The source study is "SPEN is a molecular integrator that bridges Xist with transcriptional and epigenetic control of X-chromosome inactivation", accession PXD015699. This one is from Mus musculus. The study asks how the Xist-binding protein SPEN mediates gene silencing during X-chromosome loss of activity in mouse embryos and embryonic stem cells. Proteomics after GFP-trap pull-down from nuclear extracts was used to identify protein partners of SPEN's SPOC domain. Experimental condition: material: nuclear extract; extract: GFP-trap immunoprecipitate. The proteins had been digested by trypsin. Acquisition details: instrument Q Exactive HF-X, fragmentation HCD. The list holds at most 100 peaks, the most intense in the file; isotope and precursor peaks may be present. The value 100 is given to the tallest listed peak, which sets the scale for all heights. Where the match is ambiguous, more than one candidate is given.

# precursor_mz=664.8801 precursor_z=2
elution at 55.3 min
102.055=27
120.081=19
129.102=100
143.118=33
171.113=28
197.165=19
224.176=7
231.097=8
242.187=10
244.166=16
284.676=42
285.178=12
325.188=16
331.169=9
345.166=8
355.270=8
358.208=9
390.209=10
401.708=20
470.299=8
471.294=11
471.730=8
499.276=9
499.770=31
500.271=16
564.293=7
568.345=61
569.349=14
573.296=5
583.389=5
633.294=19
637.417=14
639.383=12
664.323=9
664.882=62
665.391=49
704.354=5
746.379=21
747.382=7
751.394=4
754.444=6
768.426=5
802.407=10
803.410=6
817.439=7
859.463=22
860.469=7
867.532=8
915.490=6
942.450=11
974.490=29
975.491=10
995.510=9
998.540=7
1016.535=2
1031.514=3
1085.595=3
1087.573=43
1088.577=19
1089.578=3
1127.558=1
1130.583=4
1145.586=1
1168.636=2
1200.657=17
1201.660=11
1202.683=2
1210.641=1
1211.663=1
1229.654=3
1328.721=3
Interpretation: KLLDLLNEGSAR
Conf.: almost certain
Modified residues: none
Theoretical neutral mass: 1327.7460 Da
Explained intensity: 33%
Cleavages seen: 7 of 11
Source protein: Kinesin-like protein KIF22 (Kif22, Q3V300)
Observed mass: 1327.746 Da
Residues whose order the peaks leave open: N7-E8, G9-R12
Fragment matches:
- 102.055: immonium E
- 224.176: b2-H2O
- 242.187: b2
- 355.270: b3
- 390.209: y4
- 470.299: b4
- 633.294: y6
- 664.882: p++
- 746.379: y7
- 747.382: y7 isotope
- 859.463: y8
- 860.469: y8 isotope
- 974.490: y9
- 975.491: y9 isotope
- 1087.573: y10
- 1088.577: y10 isotope
- 1089.578: y10 2nd isotope
- 1200.657: y11
- 1201.660: y11 isotope